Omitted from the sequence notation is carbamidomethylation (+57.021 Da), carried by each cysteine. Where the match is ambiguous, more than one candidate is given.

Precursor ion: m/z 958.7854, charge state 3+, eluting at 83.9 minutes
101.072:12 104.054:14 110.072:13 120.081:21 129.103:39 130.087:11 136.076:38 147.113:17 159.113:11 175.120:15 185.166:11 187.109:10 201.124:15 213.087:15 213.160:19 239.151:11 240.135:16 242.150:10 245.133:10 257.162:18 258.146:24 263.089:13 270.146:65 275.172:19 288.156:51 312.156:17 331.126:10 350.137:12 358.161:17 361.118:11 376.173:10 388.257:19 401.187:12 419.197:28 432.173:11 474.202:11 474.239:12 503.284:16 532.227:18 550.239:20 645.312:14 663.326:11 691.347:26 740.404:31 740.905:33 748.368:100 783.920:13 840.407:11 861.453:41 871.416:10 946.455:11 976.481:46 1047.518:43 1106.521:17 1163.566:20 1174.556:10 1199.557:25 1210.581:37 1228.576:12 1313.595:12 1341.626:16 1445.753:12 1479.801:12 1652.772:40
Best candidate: SSIMMLTSDQKPDVMYADIGGMDIQK
Probability: 0.99
Mods: none | Formula: C121H200N30O42S4 | Theoretical neutral mass: 2873.3319 Da | Error: +0.9 ppm | Intensity explained: 73% | Bond coverage: 16 of 25 | Measured neutral mass: 2873.334 Da | Order not shown by the fragments: S1-I3, T7-K11, P12-V14, G21-M22
Marked peaks:
- 147.113: y1
- 275.172: y2
- 388.257: y3
- 503.284: y4
- 691.347: y6
- 748.368: y7
- 861.453: y8
- 976.481: y9
- 1047.518: y10
- 1210.581: y11
- 1341.626: y12
- 1652.772: y15
- 1106.521: y20^2
- 1228.576: y22^2
- 288.156: b3
- 419.197: b4
- 550.239: b5
- 663.326: b6
- 129.103: y1-H2O
- 130.087: y1-NH3
- 257.162: y2-H2O
- 258.146: y2-NH3
- 946.455: y17-NH3^2
- 270.146: b3-H2O
- 401.187: b4-H2O
- 532.227: b5-H2O
- 645.312: b6-H2O
- 201.124: internal SI
- 213.087: internal PD
- 242.150: internal IQ
- 245.133: internal IM
- 263.089: internal MM
- 312.156: internal PDV
- 331.126: internal SDQ
- 350.137: internal YAD
- 361.118: internal GGMD
- 376.173: internal IMM
- 432.173: internal TSDQ
- 101.072: imm Q
- 104.054: imm M
- 136.076: imm Y

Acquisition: This sample is of Homo sapiens origin. Sample details: material: bladder tissue; method: LC-MS/MS, Q Exactive HF. How were the ions fragmented? By HCD.